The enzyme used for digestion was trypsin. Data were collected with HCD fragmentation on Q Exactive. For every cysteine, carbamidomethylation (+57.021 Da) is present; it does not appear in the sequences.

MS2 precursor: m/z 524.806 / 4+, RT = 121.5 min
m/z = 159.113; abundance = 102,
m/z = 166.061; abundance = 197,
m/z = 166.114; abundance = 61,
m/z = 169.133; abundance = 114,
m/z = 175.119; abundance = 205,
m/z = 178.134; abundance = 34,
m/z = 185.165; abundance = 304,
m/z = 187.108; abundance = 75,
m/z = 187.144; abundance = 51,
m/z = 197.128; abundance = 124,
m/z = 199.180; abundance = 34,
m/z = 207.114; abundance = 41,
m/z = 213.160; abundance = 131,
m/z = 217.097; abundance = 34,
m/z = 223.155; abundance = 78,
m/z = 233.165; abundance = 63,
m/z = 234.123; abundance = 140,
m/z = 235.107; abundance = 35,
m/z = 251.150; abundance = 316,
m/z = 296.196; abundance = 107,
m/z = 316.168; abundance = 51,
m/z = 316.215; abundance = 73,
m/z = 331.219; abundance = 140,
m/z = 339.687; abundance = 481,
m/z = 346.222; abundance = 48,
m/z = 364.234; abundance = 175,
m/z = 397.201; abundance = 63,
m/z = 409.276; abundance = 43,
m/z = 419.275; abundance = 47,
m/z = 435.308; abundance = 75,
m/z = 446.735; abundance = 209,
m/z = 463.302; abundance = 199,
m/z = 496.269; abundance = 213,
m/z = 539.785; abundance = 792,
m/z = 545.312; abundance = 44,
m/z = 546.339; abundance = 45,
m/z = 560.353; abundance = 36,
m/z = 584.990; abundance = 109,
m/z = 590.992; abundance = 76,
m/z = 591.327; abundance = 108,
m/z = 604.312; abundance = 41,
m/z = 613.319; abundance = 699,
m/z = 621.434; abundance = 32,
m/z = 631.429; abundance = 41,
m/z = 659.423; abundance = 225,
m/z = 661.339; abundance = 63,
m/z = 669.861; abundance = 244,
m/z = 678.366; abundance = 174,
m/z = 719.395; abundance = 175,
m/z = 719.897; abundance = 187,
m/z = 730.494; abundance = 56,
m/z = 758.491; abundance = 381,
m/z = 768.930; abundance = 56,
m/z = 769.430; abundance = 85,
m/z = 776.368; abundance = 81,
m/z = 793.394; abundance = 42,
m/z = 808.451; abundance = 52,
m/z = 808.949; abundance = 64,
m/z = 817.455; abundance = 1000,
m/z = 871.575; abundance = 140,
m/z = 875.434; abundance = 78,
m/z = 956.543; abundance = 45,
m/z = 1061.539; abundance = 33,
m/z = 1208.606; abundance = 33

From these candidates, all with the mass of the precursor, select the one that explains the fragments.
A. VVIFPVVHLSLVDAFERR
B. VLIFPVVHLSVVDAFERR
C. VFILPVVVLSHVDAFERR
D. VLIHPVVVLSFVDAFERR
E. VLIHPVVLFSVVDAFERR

The peptide is VLIHPVVLFSVVDAFERR (E).

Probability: 0.99
Peak annotations:
159.113  int(SV-CO)
166.114  y2^2
169.133  int(PV-CO)
175.119  y1
185.165  a2
187.108  int(SV)
197.128  int(PV)
207.114  int(FS-CO)
213.160  b2
217.097  int(FS-H2O)
223.155  int(IH-CO)
235.107  int(FS)
251.150  int(IH)
296.196  int(PVV)
331.219  y2
339.687  y5^2
364.234  int(LIH)
397.201  y6^2
435.308  a4
446.735  y7^2
463.302  b4
496.269  y8^2
539.785  y9^2
560.353  b5
590.992  y15^3
591.327  y15^3 isotope
604.312  y10-H2O^2
613.319  y10^2
631.429  a6
659.423  b6
661.339  y5-NH3
669.861  y11^2
678.366  y5
719.395  y12^2
719.897  y12^2 isotope
730.494  a7
758.491  b7
768.930  y13^2
769.430  y13^2 isotope
776.368  y6-NH3
793.394  y6
808.451  y14-H2O^2
808.949  y14-NH3^2
817.455  y14^2
871.575  b8
875.434  y7-NH3
1061.539  y9-NH3
1208.606  y10-NH3